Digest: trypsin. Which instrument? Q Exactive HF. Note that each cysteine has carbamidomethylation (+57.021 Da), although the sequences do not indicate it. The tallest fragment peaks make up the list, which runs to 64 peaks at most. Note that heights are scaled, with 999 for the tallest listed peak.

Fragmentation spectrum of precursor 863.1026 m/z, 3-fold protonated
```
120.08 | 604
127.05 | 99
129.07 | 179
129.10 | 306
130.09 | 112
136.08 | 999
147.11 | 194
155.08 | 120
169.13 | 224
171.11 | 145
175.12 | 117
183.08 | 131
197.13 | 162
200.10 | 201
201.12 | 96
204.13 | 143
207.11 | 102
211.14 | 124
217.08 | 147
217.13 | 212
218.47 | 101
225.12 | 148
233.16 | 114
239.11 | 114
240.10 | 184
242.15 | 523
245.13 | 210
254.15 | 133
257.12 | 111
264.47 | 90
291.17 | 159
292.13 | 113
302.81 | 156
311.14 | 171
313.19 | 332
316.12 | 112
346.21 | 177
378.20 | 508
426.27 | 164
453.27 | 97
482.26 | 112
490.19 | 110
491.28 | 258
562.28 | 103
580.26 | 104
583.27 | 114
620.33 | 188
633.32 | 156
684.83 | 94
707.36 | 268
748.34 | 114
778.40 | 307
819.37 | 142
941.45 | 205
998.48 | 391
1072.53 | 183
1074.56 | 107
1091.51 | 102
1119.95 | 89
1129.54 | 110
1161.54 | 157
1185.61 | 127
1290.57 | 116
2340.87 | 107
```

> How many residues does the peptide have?
25 residues.

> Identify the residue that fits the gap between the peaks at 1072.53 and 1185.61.
Difference 113.08, in line with leucine or isoleucine (L/I) (residue mass 113.08).

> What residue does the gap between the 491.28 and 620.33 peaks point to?
The gap equals 129.05 and corresponds to glutamate (E), which has a residue mass of 129.04.

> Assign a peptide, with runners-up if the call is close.
FPVGLDKDAEIIGAYGYASEISSGK (99%)

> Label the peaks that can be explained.
  120.08 F immonium
  129.07 GA internal
  129.10 y1-H2O
  130.09 y1-NH3
  136.08 Y immonium
  147.11 y1
  169.13 PV-CO internal
  171.11 GL internal
  197.13 PV internal
  201.12 IS internal
  204.13 y2
  217.08 SE internal
  217.13 a2
  245.13 b2
  254.15 PVG internal
  291.17 y3
  292.13 GAY internal
  316.12 DAE internal
  378.20 y4
  482.26 PVGLD internal
  491.28 y5
  620.33 y6
  707.36 y7
  778.40 y8
  941.45 y9
  998.48 y10
  1072.53 b10
  1161.54 y11
  1185.61 b11
Probably co-isolated: LQALVEASKPLLEIAQQQAQAGAGNTADATDAGAK/4 at m/z 863.20, with b2 242.15, b3 313.19, y4 346.21, b4 426.27, y6 562.28, y7 633.32